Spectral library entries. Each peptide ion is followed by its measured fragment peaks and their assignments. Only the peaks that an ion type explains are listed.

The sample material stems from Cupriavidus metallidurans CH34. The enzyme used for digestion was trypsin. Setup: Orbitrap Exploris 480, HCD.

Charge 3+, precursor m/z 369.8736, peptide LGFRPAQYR
<pre>
[120.081, 127] imm F
[136.076, 74] imm Y
[143.118, 34] a2
[158.092, 50] y1-NH3
[169.097, 19] int. PA
[171.113, 24] b2
[175.119, 239] y1
[177.102, 167] int. GF-CO
[205.097, 56] int. GF
[313.174, 191] b6-NH3++
[317.669, 36] y5++
[321.153, 23] y2-NH3
[338.182, 22] y2
[361.198, 79] int. GFR
[387.207, 44] y6-NH3++
[395.718, 22] y6++
[469.254, 117] y7++
[497.764, 999] y8++
[537.279, 31] y4
[617.306, 31] y5-NH3
[625.342, 113] b6-NH3
[634.329, 357] y5
</pre>
Reliability: 99%

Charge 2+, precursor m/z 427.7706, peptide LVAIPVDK
<pre>
[129.102, 59] y1-H2O
[130.087, 24] y1-NH3
[143.118, 21] int. VA-CO
[147.112, 62] y1
[157.133, 57] int. AI-CO
[169.133, 100] int. PV-CO
[171.113, 24] int. VA
[185.130, 41] int. AI
[185.165, 809] a2
[197.128, 93] int. PV
[211.144, 13] int. IP
[213.160, 270] b2
[244.129, 28] y2-H2O
[245.113, 14] y2-NH3
[262.139, 369] y2
[282.182, 31] int. AIP
[284.197, 82] b3
[312.155, 217] int. PVD
[361.206, 51] y3
[381.251, 19] int. VAIP
[425.242, 16] int. IPVD
[440.250, 50] y4-H2O
[458.260, 999] y4
[571.343, 59] y5
[642.381, 220] y6
[741.456, 76] y7
</pre>
Reliability: 99%

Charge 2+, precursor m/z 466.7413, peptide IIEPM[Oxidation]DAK
<pre>
[102.055, 70] imm E
[129.102, 558] y1-H2O
[130.086, 203] y1-NH3
[147.112, 266] y1
[199.180, 999] a2
[215.138, 66] int. IE-CO
[218.149, 232] y2
[227.175, 295] b2
[243.134, 77] int. IE
[263.069, 57] int. M[Oxidation]D
[333.180, 72] y3
[360.122, 104] int. PM[Oxidation]D
[431.156, 73] int. PM[Oxidation]DA
[480.208, 52] y4
[513.267, 362] y5-CH4SO
[577.264, 608] y5
[688.297, 165] y6-H2O
[706.302, 225] y6
[755.390, 78] y7-CH4SO
[819.391, 134] y7
</pre>
Reliability: 99%

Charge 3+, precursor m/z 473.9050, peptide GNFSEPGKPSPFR
<pre>
[155.045, 175] b2-NH3
[155.081, 74] int. PG
[158.093, 145] y1-NH3
[172.072, 252] b2
[175.119, 190] y1
[186.123, 327] int. GK
[283.176, 249] int. PGK
[284.123, 37] int. EPG
[302.114, 37] b3-NH3
[302.164, 90] y5++
[366.211, 38] y6++
[402.211, 62] y3-NH3
[419.240, 95] y3
[443.251, 392] y8++
[498.771, 96] y9-H2O++
[506.268, 75] y4
[551.287, 54] y10++
[585.314, 53] y5-H2O
[586.301, 54] y5-NH3
[603.325, 999] y5
[788.438, 144] y7
[885.491, 263] y8
</pre>
Reliability: 99%